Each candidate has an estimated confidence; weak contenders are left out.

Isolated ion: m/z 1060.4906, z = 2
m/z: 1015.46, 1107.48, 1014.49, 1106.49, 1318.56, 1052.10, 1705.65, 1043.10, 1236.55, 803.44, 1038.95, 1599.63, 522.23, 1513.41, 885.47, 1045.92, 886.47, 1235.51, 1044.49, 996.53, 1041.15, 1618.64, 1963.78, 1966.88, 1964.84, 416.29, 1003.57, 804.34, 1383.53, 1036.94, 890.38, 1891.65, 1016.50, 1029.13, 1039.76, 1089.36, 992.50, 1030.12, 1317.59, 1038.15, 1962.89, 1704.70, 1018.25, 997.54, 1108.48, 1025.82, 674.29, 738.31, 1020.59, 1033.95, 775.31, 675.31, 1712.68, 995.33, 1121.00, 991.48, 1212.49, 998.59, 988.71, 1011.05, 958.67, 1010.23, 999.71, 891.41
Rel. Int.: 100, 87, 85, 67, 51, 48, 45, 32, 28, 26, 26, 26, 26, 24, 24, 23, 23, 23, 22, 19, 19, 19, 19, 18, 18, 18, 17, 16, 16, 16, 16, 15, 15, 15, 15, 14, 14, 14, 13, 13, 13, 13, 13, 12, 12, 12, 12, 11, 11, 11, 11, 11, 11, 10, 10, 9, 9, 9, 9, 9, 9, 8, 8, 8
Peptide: [+229.1629]-WSGNESTDEFSELSFR (confidence 99%)
Calculated mass: 2118.9697 Da
Precursor mass error: -1.4 ppm
Backbone bonds with an ion: 9 of 15
Protein match: Leucine-rich repeat and calponin homology domain-containing protein 4 (LRCH4, O75427)
Residues whose order the peaks leave open: S2-N4, S11-E12, L13-R16
Interpreted peaks: b1 at 416.29 | y4 at 522.23 | b4 at 674.29 | y6 at 738.31 | a5 at 775.31 | b5 at 803.44 | b5 M+1 at 804.34 | y7 at 885.47 | b6 at 890.38 | b6 M+1 at 891.41 | b7 at 991.48 | y8 at 1014.49 | b8 at 1106.49 | b9 at 1235.51 | y11 at 1317.59 | y15 at 1704.70

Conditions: The sample was sourced from Homo sapiens. Conditions of this sample: fraction: 18. The proteins had been digested by trypsin. Measured on Orbitrap Fusion Lumos (CID). Fragment masses are of low resolution, good to about 0.5 m/z.